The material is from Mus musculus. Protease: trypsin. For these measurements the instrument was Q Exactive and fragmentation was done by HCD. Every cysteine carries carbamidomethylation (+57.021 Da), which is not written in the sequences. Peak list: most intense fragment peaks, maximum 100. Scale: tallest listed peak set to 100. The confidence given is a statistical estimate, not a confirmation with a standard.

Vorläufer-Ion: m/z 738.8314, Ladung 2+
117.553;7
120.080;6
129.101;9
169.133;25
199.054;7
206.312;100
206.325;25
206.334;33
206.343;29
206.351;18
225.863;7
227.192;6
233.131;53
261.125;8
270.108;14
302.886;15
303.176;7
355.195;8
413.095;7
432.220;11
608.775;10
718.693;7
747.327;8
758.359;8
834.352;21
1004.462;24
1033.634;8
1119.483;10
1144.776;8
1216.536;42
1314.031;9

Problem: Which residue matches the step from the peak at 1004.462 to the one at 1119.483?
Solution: Difference 115.021, in line with aspartate (D) (residue mass 115.027).

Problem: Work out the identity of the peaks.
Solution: 303.176 is y2 +QR; 432.220 is y3 +E; 747.327 is y6 +AED; 834.352 is y7 +S; 1004.462 is y9 +GL; 1119.483 is y10 +D; 1216.536 is y11 +P; 608.775 is y11 2+; 261.125 is b2 +M(+15.99)L; 233.131 is a2; 270.108 is PDG internal

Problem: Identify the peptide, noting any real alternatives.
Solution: M(+15.99)LPDGLSAEDEQR - secure, 99%

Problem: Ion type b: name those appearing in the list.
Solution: b2.

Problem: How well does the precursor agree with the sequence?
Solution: Theoretical m/z 738.8354; mass error -5.4 ppm.

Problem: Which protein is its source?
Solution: Mitochondrial coenzyme A diphosphatase NUDT8 (Nudt8, Q9CR24), residues 1 to 13.